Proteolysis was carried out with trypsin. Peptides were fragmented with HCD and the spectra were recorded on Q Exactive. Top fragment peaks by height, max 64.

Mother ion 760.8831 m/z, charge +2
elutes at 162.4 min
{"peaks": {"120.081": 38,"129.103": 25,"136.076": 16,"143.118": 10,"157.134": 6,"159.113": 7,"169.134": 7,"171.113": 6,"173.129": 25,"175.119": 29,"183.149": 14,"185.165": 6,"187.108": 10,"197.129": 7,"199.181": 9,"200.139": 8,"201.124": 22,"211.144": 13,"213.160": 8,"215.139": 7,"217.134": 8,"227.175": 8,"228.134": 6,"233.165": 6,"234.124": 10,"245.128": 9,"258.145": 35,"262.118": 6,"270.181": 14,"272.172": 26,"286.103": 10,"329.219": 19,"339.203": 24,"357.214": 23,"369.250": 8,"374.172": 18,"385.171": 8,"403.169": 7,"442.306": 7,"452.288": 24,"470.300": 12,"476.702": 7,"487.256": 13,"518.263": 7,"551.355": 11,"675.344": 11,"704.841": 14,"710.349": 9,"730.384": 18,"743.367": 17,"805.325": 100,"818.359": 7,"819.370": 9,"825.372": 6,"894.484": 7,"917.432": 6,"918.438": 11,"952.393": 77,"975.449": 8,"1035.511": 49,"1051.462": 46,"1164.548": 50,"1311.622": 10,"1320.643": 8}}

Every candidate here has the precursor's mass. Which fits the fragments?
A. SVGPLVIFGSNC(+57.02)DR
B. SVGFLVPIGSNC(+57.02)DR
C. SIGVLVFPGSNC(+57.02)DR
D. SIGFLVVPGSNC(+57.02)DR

Option C, SIGVLVFPGSNC(+57.02)DR. Matched b and y ions per candidate: 2 for A, 2 for B, 12 for C and 6 for D.

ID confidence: 0.99
Identified fragments: 175.119 = y1 +R | 805.325 = y7 | 403.169 = y7^2 | 952.393 = y8 +F | 476.702 = y8^2 | 1051.462 = y9 +V | 1164.548 = y10 +L | 1320.643 = y12 +GV | 201.124 = b2 +SI | 258.145 = b3 +G | 357.214 = b4 +V | 470.300 = b5 +L | 339.203 = b4-18 | 452.288 = b5-18 | 551.355 = b6-18 | 173.129 = a2 | 329.219 = a4 | 442.306 = a5 | 143.118 = int IG-28 | 171.113 = int IG | 185.165 = int VL-28 | 213.160 = int VL | 217.134 = int FP-28 | 245.128 = int FP | 270.181 = int IGV | 369.250 = int GVLV | 120.081 = immonium F
Probably co-isolated: LPFEPIDAATYER, charge 2, m/z 761.38; its peaks: 211.144 = b2 | 487.256 = b4 | 710.349 = y6 | 825.372 = y7 | 1035.511 = y9 | 1311.622 = y11